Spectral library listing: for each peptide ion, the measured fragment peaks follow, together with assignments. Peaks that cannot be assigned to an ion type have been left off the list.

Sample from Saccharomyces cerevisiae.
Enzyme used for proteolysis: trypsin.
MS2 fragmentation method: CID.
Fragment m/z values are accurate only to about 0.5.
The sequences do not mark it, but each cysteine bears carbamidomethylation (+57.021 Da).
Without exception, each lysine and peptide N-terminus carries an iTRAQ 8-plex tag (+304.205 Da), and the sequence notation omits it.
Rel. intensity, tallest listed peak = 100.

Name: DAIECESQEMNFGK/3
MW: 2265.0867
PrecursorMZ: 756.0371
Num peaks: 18
451.13 19 y(1) or y(5)²⁺
508.26 41 y(2)
509.40 3 y(2) iso1
555.12 2 b(7)²⁺
604.28 6 b(3)
610.26 2 b(8)-H2O²⁺
619.33 3 b(8)²⁺
655.18 15 y(3)
683.73 39 b(9)²⁺
769.41 10 y(4)
806.34 6 b(11)²⁺
879.85 100 b(12)²⁺
883.33 3 y(5)-NH3
899.39 8 b(13)-H2O²⁺
1022.34 5 b(6)
1029.52 3 y(6)
1109.32 4 b(7)
1237.48 3 b(8)
Chance of being right: 99%

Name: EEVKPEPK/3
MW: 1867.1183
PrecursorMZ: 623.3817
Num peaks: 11
388.15 2 y(4)²⁺
548.02 100 b(4)²⁺
563.15 7 b(2)
603.93 10 y(5)²⁺
653.41 9 y(6)²⁺
660.90 34 b(6)²⁺
662.24 6 b(3)
718.05 9 y(7)²⁺
774.53 34 y(4)
1094.80 3 b(4)
1320.77 3 b(6)
Chance of being right: 99%

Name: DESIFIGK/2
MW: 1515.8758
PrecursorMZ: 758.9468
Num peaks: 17
420.16 30 b(1)
451.32 29 y(1)
508.28 100 y(2)
509.10 7 y(2) iso1
549.23 33 b(2)
621.38 44 y(3)
636.19 28 b(3)
637.08 9 b(3) iso1
749.42 31 b(4)
768.42 69 y(4)
881.51 12 y(5)
896.47 72 b(5)
968.45 26 y(6)
1009.46 78 b(6)
1010.34 11 b(6) iso1
1066.45 24 b(7)
1097.67 52 y(7)
Chance of being right: 99%

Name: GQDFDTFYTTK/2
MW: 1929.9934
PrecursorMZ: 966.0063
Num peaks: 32
451.16 14 y(1)
490.01 6 b(2)
552.20 20 y(2)
605.21 59 b(3)
606.16 10 b(3) iso1
653.32 43 y(3)
654.18 9 y(3) iso1
752.12 11 b(4)
816.36 34 y(4)
817.29 13 y(4) iso1
849.34 8 b(5)-H2O
867.47 100 b(5)
950.26 13 b(6)-H2O
957.14 10 p-H2O²⁺
1047.50 6 y(6)-NH3
1064.54 69 y(6)
1065.61 47 y(6) iso1
1097.36 8 b(7)-H2O
1115.57 22 b(7)
1116.62 13 b(7) iso1
1179.61 11 y(7)
1250.66 6 a(8)
1278.58 37 b(8)
1279.52 15 b(8) iso1
1326.71 54 y(8)
1327.70 34 y(8) iso1
1361.64 8 b(9)-H2O
1441.69 7 y(9)
1442.58 7 y(9) iso1
1462.61 7 b(10)-H2O
1480.49 15 b(10)
1481.48 11 b(10) iso1
Chance of being right: 99%